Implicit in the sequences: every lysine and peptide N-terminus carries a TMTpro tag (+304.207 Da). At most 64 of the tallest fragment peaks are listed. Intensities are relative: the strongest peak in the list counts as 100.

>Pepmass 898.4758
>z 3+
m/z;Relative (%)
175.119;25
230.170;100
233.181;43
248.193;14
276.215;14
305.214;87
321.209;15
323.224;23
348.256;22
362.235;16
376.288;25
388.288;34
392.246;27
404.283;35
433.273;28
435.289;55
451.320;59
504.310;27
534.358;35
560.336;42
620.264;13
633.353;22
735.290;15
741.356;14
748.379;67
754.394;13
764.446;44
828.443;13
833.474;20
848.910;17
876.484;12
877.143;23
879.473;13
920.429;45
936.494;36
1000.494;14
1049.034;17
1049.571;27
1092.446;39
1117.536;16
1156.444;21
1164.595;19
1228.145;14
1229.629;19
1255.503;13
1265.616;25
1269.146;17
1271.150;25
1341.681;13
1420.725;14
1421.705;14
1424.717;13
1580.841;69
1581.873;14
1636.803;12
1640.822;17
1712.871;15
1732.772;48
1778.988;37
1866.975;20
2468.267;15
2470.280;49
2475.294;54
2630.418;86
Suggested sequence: GAAEDGDKLDIGN[Deamidated]TEM[Oxidation]K - near certain, 98%
Elemental formula: C95[13C]21H192N22[15N]6O41S
Calculated monoisotopic mass: 2692.4047 Da
Mass error: +0.3 ppm
Intensity explained: 33%
Backbone bonds with an ion: 11 of 16
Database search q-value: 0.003
From protein: B-cell receptor-associated protein 31 (Bcap31, Q61335)
Location: 160-176
Taxon: Mus musculus
Precursor neutral mass: 2692.406 Da
Residues whose order the peaks leave open: G6-D7, L9-D10, G12-N13, T14-M16
Labelled peaks: 305.214 = intact tag, 362.235 = b1+, 433.273 = b2+, 451.320 = y1+, 504.310 = b3+, 534.358 = y2-CH4SO+, 633.353 = b4+, 748.379 = b5+, 764.446 = y4-CH4SO+, 828.443 = y4+, 877.143 = precursor-CH4SO+++, 879.473 = y5-CH4SO+, 920.429 = b7+, 936.494 = y11-NH3++, 1000.494 = y6+, 1341.681 = y9+, 1580.841 = b10+

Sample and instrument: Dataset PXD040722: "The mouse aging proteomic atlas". In terms of species, the sample is from Mus musculus. Sample conditions: strain: C57BL/6J; genotype: wild type; mixed in run: ages 6, 15, 24 and 30 months. Digestion: trypsin. MS instrument: Orbitrap Fusion Lumos.